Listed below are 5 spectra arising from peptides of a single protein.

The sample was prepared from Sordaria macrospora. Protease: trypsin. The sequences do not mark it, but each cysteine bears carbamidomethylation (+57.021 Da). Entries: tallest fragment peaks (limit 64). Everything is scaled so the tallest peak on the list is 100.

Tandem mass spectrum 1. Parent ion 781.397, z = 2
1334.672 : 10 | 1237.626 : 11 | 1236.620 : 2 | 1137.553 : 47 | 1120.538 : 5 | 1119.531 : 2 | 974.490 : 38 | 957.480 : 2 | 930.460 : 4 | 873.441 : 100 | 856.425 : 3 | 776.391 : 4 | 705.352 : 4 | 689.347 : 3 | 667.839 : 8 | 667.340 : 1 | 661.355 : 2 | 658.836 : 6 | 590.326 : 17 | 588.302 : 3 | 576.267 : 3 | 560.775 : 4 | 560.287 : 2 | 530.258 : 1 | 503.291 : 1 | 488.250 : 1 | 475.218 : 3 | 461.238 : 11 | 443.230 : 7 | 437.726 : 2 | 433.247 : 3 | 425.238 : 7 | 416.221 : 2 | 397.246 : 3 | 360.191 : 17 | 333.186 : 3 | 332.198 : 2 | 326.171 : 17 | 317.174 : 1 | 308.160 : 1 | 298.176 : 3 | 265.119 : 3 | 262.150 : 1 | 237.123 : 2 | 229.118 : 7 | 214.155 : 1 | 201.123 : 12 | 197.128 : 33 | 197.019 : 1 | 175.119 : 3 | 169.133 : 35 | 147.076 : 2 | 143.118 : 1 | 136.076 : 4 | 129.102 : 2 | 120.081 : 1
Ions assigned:
- 873.441: y(9)
- 1137.553: y(11)
- 974.490: y(10)
- 169.133: int(PV-CO)
- 197.128: int(PV)
- 360.191: int(PVY)
- 590.326: y(6)
- 326.171: b(3)
- 201.123: a(2)
- 461.238: int(PVYT)
- 229.118: b(2)
- 425.238: b(4)
- 136.076: imm Y
- 776.391: y(8)
- 705.352: y(7)
- 265.119: int(YT)
- 175.119: y(1)
- 588.302: b(5)
- 689.347: b(6)
- 397.246: a(4)
- 298.176: a(3)
- 333.186: y(3)
- 661.355: a(6)
- 1236.620: y(12)
- 237.123: int(YT-CO)
- 667.340: y(13)²⁺
- 503.291: y(5)
- 262.150: y(2)
- 308.160: b(3)-H2O
Top hit: N[Deamidated]LPVYTPADSAVASR [very strong, 98%]

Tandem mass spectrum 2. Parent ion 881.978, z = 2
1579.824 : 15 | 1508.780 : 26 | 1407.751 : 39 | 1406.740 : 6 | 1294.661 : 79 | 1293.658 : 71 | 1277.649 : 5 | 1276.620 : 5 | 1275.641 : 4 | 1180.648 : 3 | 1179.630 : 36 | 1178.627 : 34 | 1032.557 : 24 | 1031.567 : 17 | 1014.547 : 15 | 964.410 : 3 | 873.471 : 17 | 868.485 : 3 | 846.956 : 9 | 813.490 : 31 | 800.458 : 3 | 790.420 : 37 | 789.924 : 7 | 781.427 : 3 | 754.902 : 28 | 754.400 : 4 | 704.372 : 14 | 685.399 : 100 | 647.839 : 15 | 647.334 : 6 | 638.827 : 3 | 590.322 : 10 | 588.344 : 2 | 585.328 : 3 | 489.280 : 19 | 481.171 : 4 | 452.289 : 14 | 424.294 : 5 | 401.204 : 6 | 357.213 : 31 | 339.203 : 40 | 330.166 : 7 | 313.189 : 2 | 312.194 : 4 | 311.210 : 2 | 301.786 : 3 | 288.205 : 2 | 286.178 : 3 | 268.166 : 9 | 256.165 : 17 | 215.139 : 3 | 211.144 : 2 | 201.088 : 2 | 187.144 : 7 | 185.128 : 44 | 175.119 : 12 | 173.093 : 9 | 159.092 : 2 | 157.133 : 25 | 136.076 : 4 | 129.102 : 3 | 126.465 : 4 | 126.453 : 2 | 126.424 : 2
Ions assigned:
- 685.399: y(6)
- 1294.661: y(10) isotope
- 1293.658: y(10)
- 185.128: b(2)
- 339.203: b(4)-H2O
- 1179.630: y(9) isotope
- 1178.627: y(9)
- 357.213: b(4)
- 813.490: y(7)
- 157.133: a(2)
- 489.280: y(4)
- 1031.567: y(8)
- 873.471: precursor-NH3²⁺
- 256.165: b(3)
- 1014.547: y(8)-NH3
- 452.289: b(5)-H2O
- 175.119: y(1)
- 173.093: int(AT)
- 268.166: int(LAT-H2O)
- 187.144: int(TI-CO)
- 330.166: int(TID)
- 789.924: y(13)²⁺
- 401.204: int(ATID)
- 1406.740: y(11)
- 647.334: y(10)²⁺
- 1276.620: y(10)-NH3
- 754.400: y(12)²⁺
- 481.171: int(DFW[Dioxidation])
- 1275.641: y(10)-H2O
- 215.139: int(TI)
- 585.328: b(6)
- 638.827: y(10)-NH3²⁺
- 286.178: int(LAT)
- 588.344: y(5)
- 288.205: y(2)
- 159.092: imm W
Top hit: ALATIDFW[Dioxidation]KPVSNIR [strong, 90%]

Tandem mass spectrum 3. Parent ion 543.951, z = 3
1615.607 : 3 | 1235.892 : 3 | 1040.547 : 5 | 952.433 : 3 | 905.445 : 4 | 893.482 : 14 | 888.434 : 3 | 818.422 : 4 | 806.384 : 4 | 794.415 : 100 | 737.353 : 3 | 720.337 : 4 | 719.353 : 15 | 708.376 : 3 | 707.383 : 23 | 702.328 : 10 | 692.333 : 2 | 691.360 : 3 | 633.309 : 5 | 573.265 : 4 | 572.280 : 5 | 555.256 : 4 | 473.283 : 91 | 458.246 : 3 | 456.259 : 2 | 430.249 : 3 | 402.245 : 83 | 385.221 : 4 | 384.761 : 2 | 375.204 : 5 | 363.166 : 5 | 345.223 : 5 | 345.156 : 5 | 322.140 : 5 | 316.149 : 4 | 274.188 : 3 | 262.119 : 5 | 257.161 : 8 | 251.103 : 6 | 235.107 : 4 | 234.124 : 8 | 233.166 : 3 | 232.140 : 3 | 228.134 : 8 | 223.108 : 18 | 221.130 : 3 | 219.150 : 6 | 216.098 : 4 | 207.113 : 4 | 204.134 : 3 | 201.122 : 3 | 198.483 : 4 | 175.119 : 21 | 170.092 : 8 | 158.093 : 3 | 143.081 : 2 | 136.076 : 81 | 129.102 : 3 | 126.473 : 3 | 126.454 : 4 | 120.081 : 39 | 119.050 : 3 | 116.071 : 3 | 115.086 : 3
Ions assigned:
- 794.415: y(8)
- 473.283: y(5)
- 402.245: y(4)
- 136.076: imm Y
- 120.081: imm F
- 707.383: y(7)
- 175.119: y(1)
- 223.108: int(SY-CO)
- 719.353: b(7)-H2O
- 893.482: y(9)
- 234.124: int(NF-CO)
- 257.161: y(2)-NH3
- 228.134: int(LN)
- 251.103: int(SY)
- 345.156: b(4)-H2O
- 363.166: b(4)
- 345.223: y(3)
- 322.140: int(SYA)
- 572.280: b(6)-H2O
- 1040.547: y(10)
- 262.119: int(NF)
- 375.204: int(FLN)
- 207.113: int(YA-CO)
- 216.098: b(3)
- 905.445: b(9)-H2O
- 235.107: int(YA)
- 720.337: b(7)-NH3
- 818.422: b(8)-H2O
- 385.221: y(4)-NH3
- 573.265: b(6)-NH3
- 274.188: y(2)
- 158.093: y(1)-NH3
- 115.086: int(AA-CO)
- 143.081: int(AA)
- 456.259: y(5)-NH3
Top hit: GGTFLNFVSYAAGAVR [very strong, 99%]

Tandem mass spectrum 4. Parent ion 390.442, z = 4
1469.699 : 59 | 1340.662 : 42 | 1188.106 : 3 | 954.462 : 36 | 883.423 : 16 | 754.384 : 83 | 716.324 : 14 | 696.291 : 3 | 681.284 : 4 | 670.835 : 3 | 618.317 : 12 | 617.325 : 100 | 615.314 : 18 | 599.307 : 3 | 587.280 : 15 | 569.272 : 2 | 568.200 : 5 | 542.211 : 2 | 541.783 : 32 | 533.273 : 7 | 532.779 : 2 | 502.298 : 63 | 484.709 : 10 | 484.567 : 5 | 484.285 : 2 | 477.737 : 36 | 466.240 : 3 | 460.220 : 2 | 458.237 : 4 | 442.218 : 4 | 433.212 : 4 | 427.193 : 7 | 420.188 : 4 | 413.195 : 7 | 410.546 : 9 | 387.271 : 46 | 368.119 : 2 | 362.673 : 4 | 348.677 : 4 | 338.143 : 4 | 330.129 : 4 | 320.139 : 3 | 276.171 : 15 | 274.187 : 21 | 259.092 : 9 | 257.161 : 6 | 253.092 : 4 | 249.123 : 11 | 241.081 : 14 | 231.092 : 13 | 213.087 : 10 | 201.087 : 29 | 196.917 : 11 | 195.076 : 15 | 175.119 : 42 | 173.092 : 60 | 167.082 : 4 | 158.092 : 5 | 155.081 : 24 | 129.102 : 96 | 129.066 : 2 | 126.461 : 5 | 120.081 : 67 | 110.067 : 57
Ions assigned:
- 617.325: y(5)
- 754.384: y(6)
- 120.081: imm F
- 502.298: y(4)
- 173.092: a(2)
- 1469.699: y(12)-H2O
- 387.271: y(3)
- 175.119: y(1)
- 1340.662: y(11)-H2O
- 477.737: y(8)²⁺
- 954.462: y(8)
- 541.783: y(9)²⁺
- 201.087: b(2)
- 274.187: y(2)
- 615.314: y(10)²⁺
- 883.423: y(7)
- 276.171: int(FK)
- 587.280: b(5)-H2O
- 241.081: int(EE-H2O)
- 410.546: y(10)³⁺
- 259.092: int(EE)
- 533.273: y(9)-NH3²⁺
- 257.161: y(2)-NH3
- 158.092: y(1)-NH3
- 442.218: y(7)²⁺
- 338.143: int(AEH)
- 433.212: y(7)-H2O²⁺
- 253.092: int(HD)
- 330.129: b(3)
- 466.240: int(KAEH)
- 670.835: y(11)-H2O²⁺
- 532.779: y(9)-H2O²⁺
- 484.285: y(4)-H2O
- 368.119: int(HDD)
Top hit: AEEFKAEHDDLVR [very strong, 99%]

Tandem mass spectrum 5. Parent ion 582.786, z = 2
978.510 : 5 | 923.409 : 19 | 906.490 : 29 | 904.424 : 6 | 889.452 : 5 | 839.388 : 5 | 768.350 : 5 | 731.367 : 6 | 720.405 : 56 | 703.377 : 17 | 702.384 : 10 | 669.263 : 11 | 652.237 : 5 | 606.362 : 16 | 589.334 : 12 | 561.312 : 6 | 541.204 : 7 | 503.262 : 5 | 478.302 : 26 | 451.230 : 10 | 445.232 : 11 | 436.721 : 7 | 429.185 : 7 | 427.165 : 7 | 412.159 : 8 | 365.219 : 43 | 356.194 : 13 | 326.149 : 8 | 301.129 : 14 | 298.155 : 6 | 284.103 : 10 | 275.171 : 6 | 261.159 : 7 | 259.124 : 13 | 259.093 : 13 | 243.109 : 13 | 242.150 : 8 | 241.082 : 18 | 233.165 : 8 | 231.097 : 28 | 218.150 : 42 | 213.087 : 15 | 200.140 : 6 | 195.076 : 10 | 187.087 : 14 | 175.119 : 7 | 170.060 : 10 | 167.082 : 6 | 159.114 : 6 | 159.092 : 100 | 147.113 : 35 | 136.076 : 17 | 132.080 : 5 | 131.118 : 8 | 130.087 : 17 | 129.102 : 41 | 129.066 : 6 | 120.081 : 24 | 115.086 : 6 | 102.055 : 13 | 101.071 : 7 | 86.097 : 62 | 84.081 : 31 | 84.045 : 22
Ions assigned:
- 159.092: imm W
- 86.097: imm L/I
- 720.405: y(6)
- 365.219: y(3)
- 218.150: y(2)
- 129.102: y(1)-H2O
- 147.113: y(1)
- 84.081: imm K-NH3
- 906.490: y(7)
- 231.097: a(2)
- 478.302: y(4)
- 120.081: imm F
- 84.045: imm E-H2O
- 241.082: b(2)-H2O
- 703.377: y(6)-NH3
- 130.087: y(1)-NH3
- 606.362: y(5)
- 301.129: int(WN)
- 243.109: int(NQ)
- 102.055: a(1)
- 259.093: b(2)
- 356.194: int(NQL)
- 589.334: y(5)-NH3
- 669.263: b(5)-H2O
- 445.232: y(7)-NH3²⁺
- 233.165: int(LF-CO)
- 242.150: int(QL)
- 427.165: b(3)-H2O
- 261.159: int(LF)
- 101.071: imm Q
- 541.204: b(4)-H2O
- 200.140: y(2)-H2O
- 889.452: y(7)-NH3
- 503.262: int(NQLF)
Top hit: EEWNQLFAK [very strong, 99%]

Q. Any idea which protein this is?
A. Transketolase (SMACR_04018, A0A8S8ZPE7).

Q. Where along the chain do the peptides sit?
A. EEWNQLFAK (311-319), AEEFKAEHDDLVR (321-333), NLPVYTPADSAVASR (346-360), GGTFLNFVSYAAGAVR (439-454), ALATIDFWKPVSNIR (661-675).

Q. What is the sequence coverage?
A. Coverage 10% (68/686 residues).